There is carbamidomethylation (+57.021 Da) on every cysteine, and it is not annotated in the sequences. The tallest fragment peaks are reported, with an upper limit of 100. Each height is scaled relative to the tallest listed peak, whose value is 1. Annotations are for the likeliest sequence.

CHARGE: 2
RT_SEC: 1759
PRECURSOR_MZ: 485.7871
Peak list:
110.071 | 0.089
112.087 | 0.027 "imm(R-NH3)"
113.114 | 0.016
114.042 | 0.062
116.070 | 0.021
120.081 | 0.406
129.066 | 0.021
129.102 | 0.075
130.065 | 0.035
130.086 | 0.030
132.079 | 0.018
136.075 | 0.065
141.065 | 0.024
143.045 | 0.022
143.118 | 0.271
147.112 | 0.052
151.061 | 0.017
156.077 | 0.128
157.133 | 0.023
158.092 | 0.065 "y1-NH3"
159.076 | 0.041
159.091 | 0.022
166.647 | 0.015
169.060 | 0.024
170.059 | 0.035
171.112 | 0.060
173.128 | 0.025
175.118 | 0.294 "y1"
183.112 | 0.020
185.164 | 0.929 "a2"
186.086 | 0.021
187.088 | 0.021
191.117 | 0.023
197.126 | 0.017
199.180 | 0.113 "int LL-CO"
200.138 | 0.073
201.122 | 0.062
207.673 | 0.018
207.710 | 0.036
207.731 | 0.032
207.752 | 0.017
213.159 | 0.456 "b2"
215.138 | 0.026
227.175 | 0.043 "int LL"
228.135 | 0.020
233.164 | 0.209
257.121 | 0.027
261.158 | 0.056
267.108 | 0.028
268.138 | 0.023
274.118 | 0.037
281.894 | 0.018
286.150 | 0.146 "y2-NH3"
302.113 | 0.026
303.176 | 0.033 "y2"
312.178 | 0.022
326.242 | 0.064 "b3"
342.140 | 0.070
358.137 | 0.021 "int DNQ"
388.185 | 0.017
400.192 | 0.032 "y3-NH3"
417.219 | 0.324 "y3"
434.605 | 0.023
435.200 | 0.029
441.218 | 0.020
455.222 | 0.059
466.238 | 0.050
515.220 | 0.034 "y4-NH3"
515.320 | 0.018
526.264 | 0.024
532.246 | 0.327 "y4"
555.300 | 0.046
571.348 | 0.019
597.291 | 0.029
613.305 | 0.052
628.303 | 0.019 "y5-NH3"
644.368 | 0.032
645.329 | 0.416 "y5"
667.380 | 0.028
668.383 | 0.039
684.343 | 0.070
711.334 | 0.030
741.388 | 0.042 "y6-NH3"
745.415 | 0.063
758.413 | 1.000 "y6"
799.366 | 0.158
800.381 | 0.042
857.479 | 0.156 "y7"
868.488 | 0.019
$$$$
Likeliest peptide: IVLLDNQR - 0.99
Modified residues: none
Chemical formula: C42H75N13O13
Calculated mass: 969.5607 Da
Mass error: -1.1 ppm
Bonds covered: 7 of 7
Precursor neutral mass: 969.560 Da
Residues whose order the peaks leave open: none

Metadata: Digestion: trypsin. The measurements used Q Exactive as the mass spectrometer and HCD for fragmentation.